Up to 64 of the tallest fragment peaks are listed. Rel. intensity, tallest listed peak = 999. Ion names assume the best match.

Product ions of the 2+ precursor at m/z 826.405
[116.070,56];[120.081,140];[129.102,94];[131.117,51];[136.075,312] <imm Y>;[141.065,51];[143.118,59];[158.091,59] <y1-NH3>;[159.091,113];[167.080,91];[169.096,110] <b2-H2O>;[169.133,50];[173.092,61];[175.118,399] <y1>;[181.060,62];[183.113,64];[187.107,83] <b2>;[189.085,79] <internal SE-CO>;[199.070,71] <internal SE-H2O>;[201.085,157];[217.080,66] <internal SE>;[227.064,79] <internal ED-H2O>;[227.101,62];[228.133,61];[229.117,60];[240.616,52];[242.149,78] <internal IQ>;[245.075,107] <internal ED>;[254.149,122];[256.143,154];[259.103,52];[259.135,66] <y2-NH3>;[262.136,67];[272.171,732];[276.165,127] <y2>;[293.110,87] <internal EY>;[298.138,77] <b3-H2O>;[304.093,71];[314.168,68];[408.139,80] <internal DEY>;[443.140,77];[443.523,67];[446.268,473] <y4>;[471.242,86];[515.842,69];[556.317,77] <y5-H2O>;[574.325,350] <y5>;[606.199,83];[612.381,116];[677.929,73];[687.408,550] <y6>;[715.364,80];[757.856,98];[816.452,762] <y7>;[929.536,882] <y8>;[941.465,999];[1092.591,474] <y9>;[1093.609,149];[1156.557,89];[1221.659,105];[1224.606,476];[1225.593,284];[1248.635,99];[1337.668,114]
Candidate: VSEDEYLEIQGITR - very high
Modified residues: none
Chemical formula: C71H114N18O27
Monoisotopic mass: 1650.8101 Da
Intensity explained: 49%
Organism: Homo sapiens
Measured neutral mass: 1650.795 Da
Residues the ladder does not order: V1-S2, E3-E5, G11-I12

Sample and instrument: Organism of origin: Homo sapiens. These are HCD spectra.